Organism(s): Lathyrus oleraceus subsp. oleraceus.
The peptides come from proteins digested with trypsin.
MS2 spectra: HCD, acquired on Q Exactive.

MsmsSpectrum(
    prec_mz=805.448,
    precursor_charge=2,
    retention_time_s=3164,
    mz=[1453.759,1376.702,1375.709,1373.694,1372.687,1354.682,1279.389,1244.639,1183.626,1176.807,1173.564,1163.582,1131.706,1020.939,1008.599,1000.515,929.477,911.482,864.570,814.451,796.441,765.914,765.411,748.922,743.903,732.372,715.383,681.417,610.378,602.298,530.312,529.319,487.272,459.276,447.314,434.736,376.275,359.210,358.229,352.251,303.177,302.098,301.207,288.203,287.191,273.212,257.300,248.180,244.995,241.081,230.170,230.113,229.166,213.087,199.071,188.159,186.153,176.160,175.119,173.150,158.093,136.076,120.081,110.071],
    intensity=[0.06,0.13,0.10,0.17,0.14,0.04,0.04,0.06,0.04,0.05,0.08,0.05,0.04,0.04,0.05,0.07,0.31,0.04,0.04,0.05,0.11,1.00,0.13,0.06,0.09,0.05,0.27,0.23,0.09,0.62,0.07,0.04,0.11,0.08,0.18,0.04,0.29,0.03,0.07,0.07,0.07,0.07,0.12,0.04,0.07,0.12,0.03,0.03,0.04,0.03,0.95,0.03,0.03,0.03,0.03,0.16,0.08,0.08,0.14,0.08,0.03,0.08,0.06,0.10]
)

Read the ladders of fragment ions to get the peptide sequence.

Precursor m/z 805.448 at 2+ works out to 1608.881 Da neutral mass.

y series (read from the C-terminus; start 19.018, water plus a proton):
y1 376.275: +357.257 = K(+229.16)
y2 447.314: +71.039 = A
y3 610.378: +163.064 = Y
y4 681.417: +71.039 = A
y5 796.441: +115.024 = D
y7 1008.599: +212.158 = a gap that could be L/I + V
Interval from the last y ion to the full peptide (MH+): 601.29 = residues not identified by this step

The b-ion series, read from the N-terminus, with a start of 1.007 (one proton):
b1 301.207: +300.200 = A with the terminal +229.16
b2 358.229: +57.022 = G
b3 487.272: +129.043 = E
b4 602.298: +115.026 = D
b5 715.383: +113.085 = L/I
b6 814.451: +99.068 = V
b7 929.477: +115.026 = D
b8 1000.515: +71.038 = A
b9 1163.582: +163.067 = Y
Subtracting water and the last b ion from MH+: 428.30 = a gap that could be A + K(+229.16)

The spectrum matches (tmt)-AGEDLVDAYAK(tmt), whose calculated mass is 1608.876 Da. The ladders do not distinguish L from I.

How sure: confident, 99%
Peak assignments:
230.170	tag ion
602.298	b4
929.477	b7
376.275	y1
715.383	b5
681.417	y4
447.314	y2
301.207	b1
273.212	a1
796.441	y5
487.272	b3
610.378	y3
459.276	a3
136.076	imm Y
358.229	b2
1000.515	b8
302.098	int(GED)
814.451	b6
1163.582	b9
1008.599	y7